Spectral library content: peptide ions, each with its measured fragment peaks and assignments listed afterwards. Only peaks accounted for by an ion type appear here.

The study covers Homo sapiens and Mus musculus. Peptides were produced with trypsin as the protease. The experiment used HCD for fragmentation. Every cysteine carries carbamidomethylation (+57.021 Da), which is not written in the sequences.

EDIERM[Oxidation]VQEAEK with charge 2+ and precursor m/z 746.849
    1346.586/9 b11
    1282.593/11 b11-CH4SO
    1217.549/8 b10
    1153.543/6 b10-CH4SO
    1146.492/6 b9
    1017.468/4 b8
    1006.485/2 y8
    953.466/3 b8-CH4SO
    889.406/3 b7
    871.411/3 b7-H2O
    790.346/2 b6
    737.843/14 precursor-H2O 2+
    714.851/100 precursor-CH4SO 2+
    703.359/3 y6
    682.336/3 y11 2+
    643.313/1 b5
    624.815/15 y10 2+
    604.295/2 y5
    592.816/6 y10-CH4SO 2+
    573.758/4 b9 2+
    509.232/3 b8 2+
    476.233/3 y4
    347.191/8 y3
    276.155/5 y2
    258.143/6 y2-H2O
    245.078/3 b2
    147.112/17 y1
    130.086/7 y1-NH3
    129.102/18 y1-H2O
How sure: near certain

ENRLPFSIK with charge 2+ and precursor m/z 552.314
    957.515/45 b8
    939.500/7 b8-H2O
    929.518/62 a8
    844.431/89 b7
    843.513/7 y7-NH3
    826.419/50 b7-H2O
    816.436/18 a7
    757.398/29 b6
    739.389/6 b6-H2O
    729.406/14 a6
    591.349/20 y5
    543.309/35 precursor-H2O 2+
    513.278/17 b4
    495.263/12 b4-H2O
    487.792/22 y8 2+
    422.721/9 b7 2+
    413.714/11 b7-H2O 2+
    400.193/12 b3
    347.229/15 y3
    305.669/7 b5 2+
    260.197/20 y2
    147.113/100 y1
    130.086/58 y1-NH3
    129.102/64 y1-H2O
    120.081/23 Imm-F
How sure: near certain

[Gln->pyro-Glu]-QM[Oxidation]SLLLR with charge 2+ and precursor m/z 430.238
    601.403/98 y5
    583.393/8 y5-H2O
    514.371/25 y4
    459.191/9 b4
    441.179/10 b4-H2O
    401.287/100 y3
    398.240/3 precursor-CH4SO 2+
    395.189/2 b4-CH4SO
    384.261/5 y3-NH3
    346.107/51 b3
    328.096/25 b3-H2O
    318.109/5 a3
    314.206/4 internal SLL
    292.201/3 y5-H2O 2+
    288.203/72 y2
    282.108/8 b3-CH4SO
    271.177/8 y2-NH3
    259.074/56 b2
    231.079/5 a2
    227.175/4 internal LL
    201.123/7 internal SL
    199.180/4 internal LL-CO
    195.076/46 b2-CH4SO
    183.113/2 internal SL-H2O
    175.119/58 y1
    173.128/11 internal SL-CO
    158.093/4 y1-NH3
    112.087/2 Imm-R-NH3
How sure: near certain

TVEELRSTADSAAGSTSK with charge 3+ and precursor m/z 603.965
    823.367/8 y9
    805.386/100 y16 2+
    796.377/17 y16-H2O 2+
    740.858/11 y15 2+
    708.347/9 y8
    676.335/9 y14 2+
    595.283/8 b11 2+
    586.280/17 b11-H2O 2+
    550.279/10 y6
    479.243/8 y5
    234.144/5 y2
    201.122/23 b2
    173.128/86 a2
    159.091/7 y3-H2O 2+
    147.112/21 y1
    130.085/7 y1-NH3
    129.102/29 y1-H2O
How sure: near certain

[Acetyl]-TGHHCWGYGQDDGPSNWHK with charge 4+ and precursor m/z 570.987
    1098.426/19 b9
    1055.451/22 y9
    1041.401/21 b8
    940.422/20 y8
    878.333/52 b7
    825.400/52 y7
    768.380/56 y6
    757.283/13 b13 2+
    728.773/12 b12 2+
    662.745/15 b11-NH3 2+
    654.304/13 y5-NH3
    635.235/41 b5
    620.769/18 y11 2+
    613.745/25 b10 2+
    584.300/28 y4
    549.712/36 b9 2+
    521.201/30 b8 2+
    475.207/28 b4
    470.250/24 y3
    439.672/40 b7 2+
    413.204/50 y7 2+
    384.693/53 y6 2+
    338.146/25 b3
    284.171/44 y2
    266.161/19 y2-H2O
    231.061/12 internal DD
    221.093/12 internal GY
    193.097/23 internal GY-CO
    186.086/28 internal GQ
    159.092/66 Imm-W
    147.113/47 y1
    144.066/18 b1
    136.076/100 Imm-Y
    133.043/19 Imm-C(cam)
    130.086/28 y1-NH3
    129.102/33 y1-H2O
    116.070/15 a1
    110.071/68 Imm-H
How sure: near certain

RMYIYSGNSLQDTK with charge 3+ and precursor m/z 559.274
    949.452/11 y9
    871.420/11 b7
    862.429/9 y8
    853.413/44 b7-H2O
    727.358/18 b5
    691.363/14 y6
    604.324/9 y5
    564.295/44 b4
    536.299/22 a4
    491.248/15 y4
    451.212/13 b3
    444.205/9 internal SLQD
    248.160/11 y2
    173.091/10 y3-H2O 2+
    147.113/38 y1
    136.076/100 Imm-Y
    130.086/19 y1-NH3
    129.102/49 y1-H2O
How sure: near certain